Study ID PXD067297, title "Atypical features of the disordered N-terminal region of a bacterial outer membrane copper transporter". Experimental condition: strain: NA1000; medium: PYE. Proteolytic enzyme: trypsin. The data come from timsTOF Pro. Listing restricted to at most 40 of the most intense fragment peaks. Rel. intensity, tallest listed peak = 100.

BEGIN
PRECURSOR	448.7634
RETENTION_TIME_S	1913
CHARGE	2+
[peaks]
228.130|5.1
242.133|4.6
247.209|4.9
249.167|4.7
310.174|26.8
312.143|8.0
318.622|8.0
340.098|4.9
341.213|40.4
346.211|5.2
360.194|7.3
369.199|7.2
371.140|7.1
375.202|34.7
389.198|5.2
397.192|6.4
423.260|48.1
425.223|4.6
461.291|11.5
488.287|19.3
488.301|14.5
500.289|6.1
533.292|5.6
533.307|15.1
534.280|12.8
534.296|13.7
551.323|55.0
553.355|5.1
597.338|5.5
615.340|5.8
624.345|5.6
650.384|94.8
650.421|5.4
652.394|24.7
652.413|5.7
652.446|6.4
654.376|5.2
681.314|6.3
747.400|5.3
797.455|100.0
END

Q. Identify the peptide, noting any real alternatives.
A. VFVQLYK
P(correct): 0.99

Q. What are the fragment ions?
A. 797.455 is y6 | 650.384 is y5 | 551.323 is y4 | 423.260 is y3 | 375.202 is FVQ internal | 310.174 is y2 | 488.287 is FVQL internal | 533.307 is y4-H2O | 534.296 is y4-NH3 | 346.211 is b3

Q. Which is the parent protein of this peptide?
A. Valine--tRNA ligase (valS, Q9A8N3), residues 157 to 163.

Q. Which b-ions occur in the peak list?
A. b3.